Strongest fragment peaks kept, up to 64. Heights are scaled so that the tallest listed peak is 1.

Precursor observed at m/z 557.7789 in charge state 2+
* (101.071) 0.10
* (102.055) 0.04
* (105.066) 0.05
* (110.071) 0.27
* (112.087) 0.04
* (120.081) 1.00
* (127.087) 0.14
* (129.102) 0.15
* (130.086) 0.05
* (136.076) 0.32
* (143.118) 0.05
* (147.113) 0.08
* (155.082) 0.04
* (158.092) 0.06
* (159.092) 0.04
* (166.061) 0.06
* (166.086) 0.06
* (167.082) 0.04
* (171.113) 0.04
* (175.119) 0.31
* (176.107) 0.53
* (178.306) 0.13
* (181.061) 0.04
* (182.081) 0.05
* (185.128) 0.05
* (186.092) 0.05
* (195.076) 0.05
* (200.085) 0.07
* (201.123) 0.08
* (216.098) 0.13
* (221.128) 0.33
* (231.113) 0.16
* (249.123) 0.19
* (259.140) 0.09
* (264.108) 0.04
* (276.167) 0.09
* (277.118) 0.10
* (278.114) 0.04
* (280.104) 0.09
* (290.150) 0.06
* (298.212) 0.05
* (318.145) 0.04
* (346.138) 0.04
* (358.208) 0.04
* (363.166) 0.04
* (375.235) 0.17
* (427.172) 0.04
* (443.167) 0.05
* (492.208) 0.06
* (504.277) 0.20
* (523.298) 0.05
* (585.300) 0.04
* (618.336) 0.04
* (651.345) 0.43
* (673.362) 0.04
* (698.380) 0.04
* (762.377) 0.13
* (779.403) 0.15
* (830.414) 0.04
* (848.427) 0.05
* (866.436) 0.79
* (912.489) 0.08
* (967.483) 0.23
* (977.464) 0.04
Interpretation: FTSQFEVTR
Confidence in the match: 99%
Runners-up: none close
Modifications: none | Explained intensity: 62% | Measured neutral mass: 1113.543 Da
Fragment ions: Q immonium 101.07, E immonium 102.06, R-NH3 immonium 112.09, F immonium 120.08, y1-NH3 158.09, y1 175.12, int. VT 201.12, int. SQ 216.10, a2 221.13, b2-H2O 231.11, b2 249.12, y2-NH3 259.14, y2 276.17, int. FE 277.12, b3-H2O 318.15, y3-NH3 358.21, int. SQF 363.17, y3 375.24, int. SQFE 492.21, y4 504.28, y5 651.35, y6-NH3 762.38, y6 779.40, y7-H2O 848.43, y7 866.44, y8 967.48

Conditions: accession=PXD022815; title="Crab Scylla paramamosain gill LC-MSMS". This one is from Scylla paramamosain. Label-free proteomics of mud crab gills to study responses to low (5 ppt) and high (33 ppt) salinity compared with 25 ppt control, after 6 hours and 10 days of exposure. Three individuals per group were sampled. The peptides come from proteins digested with trypsin. The instrument in this experiment was Orbitrap Fusion Lumos; ions were fragmented by HCD.